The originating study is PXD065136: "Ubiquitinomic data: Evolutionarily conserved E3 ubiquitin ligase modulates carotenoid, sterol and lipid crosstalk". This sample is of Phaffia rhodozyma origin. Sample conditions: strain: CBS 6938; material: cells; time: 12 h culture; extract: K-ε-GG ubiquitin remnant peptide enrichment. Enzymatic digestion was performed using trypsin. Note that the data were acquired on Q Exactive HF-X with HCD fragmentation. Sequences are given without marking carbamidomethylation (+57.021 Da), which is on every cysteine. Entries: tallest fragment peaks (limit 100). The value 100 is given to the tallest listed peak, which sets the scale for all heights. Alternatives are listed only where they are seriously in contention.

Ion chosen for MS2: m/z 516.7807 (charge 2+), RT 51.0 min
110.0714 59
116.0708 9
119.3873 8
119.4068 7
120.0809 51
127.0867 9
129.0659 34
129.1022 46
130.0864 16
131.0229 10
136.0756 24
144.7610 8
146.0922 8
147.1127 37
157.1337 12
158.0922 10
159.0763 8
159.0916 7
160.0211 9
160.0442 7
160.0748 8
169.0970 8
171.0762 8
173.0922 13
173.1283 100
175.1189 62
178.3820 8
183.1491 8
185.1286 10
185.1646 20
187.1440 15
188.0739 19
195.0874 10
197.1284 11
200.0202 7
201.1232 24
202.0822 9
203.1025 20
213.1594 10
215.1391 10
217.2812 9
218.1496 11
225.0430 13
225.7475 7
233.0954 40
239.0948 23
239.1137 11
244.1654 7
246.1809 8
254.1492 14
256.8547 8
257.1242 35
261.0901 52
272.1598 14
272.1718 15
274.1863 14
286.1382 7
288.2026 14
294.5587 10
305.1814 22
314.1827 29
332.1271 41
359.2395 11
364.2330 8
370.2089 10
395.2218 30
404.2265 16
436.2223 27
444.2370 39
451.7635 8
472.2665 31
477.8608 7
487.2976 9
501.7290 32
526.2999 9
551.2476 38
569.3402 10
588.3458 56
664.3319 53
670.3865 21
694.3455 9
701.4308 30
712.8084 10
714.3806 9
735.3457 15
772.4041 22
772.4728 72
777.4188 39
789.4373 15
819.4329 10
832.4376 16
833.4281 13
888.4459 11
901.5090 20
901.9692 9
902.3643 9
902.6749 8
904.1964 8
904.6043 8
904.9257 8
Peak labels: 175.1189 y1; 288.2026 y2; 359.2395 y3; 487.2976 y4; 588.3458 y5; 701.4308 y6; 772.4728 y7; 901.5090 y8; 261.0901 b2; 332.1271 b3; 158.0922 y1-NH3; 233.0954 a2
What it could be: {"MEAITQAIR": "99%"}
Mods: none; Formula: C43H77N13O14S; Cleavages seen: 8 of 8; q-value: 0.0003; Protein match: Diphosphomevalonate decarboxylase (A0A0F7SN57); Species: Phaffia rhodozyma; Measured neutral mass: 1031.547 Da; Stretches of unproven order: none